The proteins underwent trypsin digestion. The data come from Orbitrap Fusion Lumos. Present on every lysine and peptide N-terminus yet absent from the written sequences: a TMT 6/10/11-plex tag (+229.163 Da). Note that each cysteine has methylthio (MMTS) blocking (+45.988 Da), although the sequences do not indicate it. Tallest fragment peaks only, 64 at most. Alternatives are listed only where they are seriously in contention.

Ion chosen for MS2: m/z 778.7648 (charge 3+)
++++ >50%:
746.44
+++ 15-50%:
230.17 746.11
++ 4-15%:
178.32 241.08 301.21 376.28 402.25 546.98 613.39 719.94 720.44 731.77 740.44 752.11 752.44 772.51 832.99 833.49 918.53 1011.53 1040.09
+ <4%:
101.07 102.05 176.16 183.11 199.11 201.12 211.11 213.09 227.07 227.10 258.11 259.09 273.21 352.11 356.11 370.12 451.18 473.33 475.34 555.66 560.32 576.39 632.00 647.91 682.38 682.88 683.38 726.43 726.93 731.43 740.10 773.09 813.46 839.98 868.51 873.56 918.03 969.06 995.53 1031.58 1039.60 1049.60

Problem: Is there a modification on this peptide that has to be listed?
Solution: Yes: phosphorylation on S8.

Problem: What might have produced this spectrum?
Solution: ATPLNSES[Phospho]PVRTPVTVK (0.99)

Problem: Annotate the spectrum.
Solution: immonium E = 102.05 | whole tag = 230.17 | a1 = 273.21 | b1 = 301.21 | y1 = 376.28 | b2 = 402.25 | y2 = 475.34 | y3 = 576.39 | y9^2+ = 613.39 | y10-H3PO4^2+ = 647.91 | b11-H3PO4^2+ = 682.38 | b11-H3PO4^2+ M+1 = 682.88 | b11-H3PO4^2+ M+2 = 683.38 | b5 = 726.43 | precursor-H3PO4^3+ = 746.11 | y5 = 772.51 | precursor-NH3^3+ = 773.09 | b6 = 813.46 | y6 = 873.56 | y15-H3PO4^2+ = 918.03 | y15-H3PO4^2+ M+1 = 918.53 | b8-H3PO4 = 1011.53

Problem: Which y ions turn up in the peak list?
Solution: y1, y2, y3, y5, y6 and y9.

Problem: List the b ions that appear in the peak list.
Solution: b1, b2, b5 and b6.